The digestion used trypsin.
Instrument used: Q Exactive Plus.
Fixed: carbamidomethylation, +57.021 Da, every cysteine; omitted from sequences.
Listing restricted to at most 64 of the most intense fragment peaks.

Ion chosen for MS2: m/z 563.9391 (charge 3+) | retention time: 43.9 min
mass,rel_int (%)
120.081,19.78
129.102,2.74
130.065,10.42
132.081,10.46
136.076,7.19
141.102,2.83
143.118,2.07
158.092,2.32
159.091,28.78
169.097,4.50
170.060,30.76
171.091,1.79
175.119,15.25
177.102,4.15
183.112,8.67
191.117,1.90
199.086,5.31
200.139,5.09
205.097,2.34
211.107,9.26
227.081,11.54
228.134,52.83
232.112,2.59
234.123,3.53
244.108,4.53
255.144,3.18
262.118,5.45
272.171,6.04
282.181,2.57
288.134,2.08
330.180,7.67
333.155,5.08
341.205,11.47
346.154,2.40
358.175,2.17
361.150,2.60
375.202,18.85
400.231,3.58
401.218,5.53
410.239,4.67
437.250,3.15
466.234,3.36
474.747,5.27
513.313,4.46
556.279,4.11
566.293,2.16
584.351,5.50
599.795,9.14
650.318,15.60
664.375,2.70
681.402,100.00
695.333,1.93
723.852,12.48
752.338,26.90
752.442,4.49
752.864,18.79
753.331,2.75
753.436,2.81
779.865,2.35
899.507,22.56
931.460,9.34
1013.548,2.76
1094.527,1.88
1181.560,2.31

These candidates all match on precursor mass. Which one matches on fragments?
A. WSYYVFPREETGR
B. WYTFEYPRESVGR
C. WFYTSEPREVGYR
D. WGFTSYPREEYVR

It's D: WGFTSYPREEYVR. Compare the matched b and y ions: 1 for A, 1 for B, 1 for C and 10 for D.

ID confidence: very high, 99%
Ions assigned:
120.08  imm. F
136.08  imm. Y
158.09  y1-NH3
159.09  imm. W
175.12  y1
244.11  b2
437.25  y3
466.23  y7-NH3^2+
474.75  y7^2+
556.28  y8^2+
566.29  y4
599.80  y9^2+
650.32  y10^2+
695.33  y5
723.85  y11^2+
931.46  y7-NH3
1094.53  y8-NH3
1181.56  y9-NH3
Likely co-fragmented peptide: LNFAPAIQPR [z=2] - b2 228.13, y2 272.17, b3 375.20, y3 400.23, y4 513.31, y5 584.35, y6 681.40, y7 752.44, y8 899.51, y9 1013.55